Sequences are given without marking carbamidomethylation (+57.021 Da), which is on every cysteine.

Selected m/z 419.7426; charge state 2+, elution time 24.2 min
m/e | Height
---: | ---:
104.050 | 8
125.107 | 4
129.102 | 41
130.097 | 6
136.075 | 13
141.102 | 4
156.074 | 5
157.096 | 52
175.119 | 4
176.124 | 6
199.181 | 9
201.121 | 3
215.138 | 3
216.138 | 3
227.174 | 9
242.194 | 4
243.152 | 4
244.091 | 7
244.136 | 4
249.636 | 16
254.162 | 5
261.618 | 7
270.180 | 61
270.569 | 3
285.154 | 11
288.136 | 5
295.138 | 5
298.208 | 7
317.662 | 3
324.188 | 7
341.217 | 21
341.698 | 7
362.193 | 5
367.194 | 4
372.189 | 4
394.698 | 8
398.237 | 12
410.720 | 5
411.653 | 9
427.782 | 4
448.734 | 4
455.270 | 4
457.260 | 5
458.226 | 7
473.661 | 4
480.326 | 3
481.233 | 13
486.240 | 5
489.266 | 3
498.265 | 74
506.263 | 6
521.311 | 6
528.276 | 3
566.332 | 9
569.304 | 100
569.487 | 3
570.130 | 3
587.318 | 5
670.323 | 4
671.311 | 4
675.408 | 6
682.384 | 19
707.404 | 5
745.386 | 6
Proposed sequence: (carb)-IIAPPER (80%)
Measured neutral mass: 837.471 Da
Assigned peaks:
175.119	y1
498.265	y4
249.636	y4^2+
569.304	y5
285.154	y5^2+
682.384	y6
341.698	y6^2+
157.096	b1
270.180	b2
341.217	b3
481.233	y4-17
129.102	a1

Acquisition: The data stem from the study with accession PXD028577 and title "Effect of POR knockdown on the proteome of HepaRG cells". Sample species: Homo sapiens. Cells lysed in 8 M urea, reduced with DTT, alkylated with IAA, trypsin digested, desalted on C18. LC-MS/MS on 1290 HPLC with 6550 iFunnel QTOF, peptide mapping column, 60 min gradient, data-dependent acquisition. The protein sample was treated with trypsin for digestion. The mass spectrometer used for acquisition was 6550 iFunnel Q-TOF LC/MS.